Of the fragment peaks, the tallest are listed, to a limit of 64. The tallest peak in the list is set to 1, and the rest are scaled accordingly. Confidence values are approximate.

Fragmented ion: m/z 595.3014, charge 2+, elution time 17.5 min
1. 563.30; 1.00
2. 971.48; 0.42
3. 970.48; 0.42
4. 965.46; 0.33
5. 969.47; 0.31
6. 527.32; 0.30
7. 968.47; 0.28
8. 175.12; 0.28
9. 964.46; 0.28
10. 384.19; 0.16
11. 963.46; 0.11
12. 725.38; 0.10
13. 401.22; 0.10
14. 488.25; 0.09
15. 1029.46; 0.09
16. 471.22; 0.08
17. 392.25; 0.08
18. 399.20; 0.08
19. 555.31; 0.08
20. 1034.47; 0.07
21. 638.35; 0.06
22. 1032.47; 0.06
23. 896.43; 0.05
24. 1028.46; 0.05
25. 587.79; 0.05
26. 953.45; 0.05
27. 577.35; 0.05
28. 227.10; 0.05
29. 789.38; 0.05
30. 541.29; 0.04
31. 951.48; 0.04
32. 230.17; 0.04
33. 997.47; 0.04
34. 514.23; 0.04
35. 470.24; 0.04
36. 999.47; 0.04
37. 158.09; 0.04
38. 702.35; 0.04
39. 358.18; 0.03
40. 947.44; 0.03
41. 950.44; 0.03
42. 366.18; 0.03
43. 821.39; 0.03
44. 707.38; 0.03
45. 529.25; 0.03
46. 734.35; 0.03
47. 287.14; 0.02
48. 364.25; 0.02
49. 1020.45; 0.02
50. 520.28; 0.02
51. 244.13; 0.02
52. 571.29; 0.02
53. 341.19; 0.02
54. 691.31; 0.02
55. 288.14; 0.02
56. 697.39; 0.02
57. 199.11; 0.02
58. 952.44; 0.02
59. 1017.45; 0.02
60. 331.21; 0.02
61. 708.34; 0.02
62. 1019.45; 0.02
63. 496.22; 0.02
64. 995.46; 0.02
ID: [TMTpro]-SYM[Oxidation]SPER
Match confidence: 0.99
Calculated mass: 1188.5770 Da | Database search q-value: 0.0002
Peak annotations:
  158.09 y(1)-NH3
  175.12 y(1)
  287.14 y(2)-NH3
  364.25 a(1)
  384.19 y(3)-NH3
  392.25 b(1)
  401.22 y(3)
  470.24 y(4)-H2O
  471.22 y(4)-NH3
  488.25 y(4)
  527.32 a(2)
  555.31 b(2)
  563.30 precursor-CH4SO++
  571.29 y(5)-CH4SO
  638.35 b(3)-CH4SO
  702.35 b(3)
  725.38 b(4)-CH4SO
  734.35 y(6)-CH4SO
  789.38 b(4)
  951.48 b(6)-CH4SO
  997.47 b(6)-H2O

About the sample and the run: Sample origin: Mus musculus. Conditions of this sample: run type: fraction series; material: cerebellum; fraction: 42. The proteins had been digested by trypsin. For these measurements the instrument was Orbitrap Exploris 480 and fragmentation was done by HCD.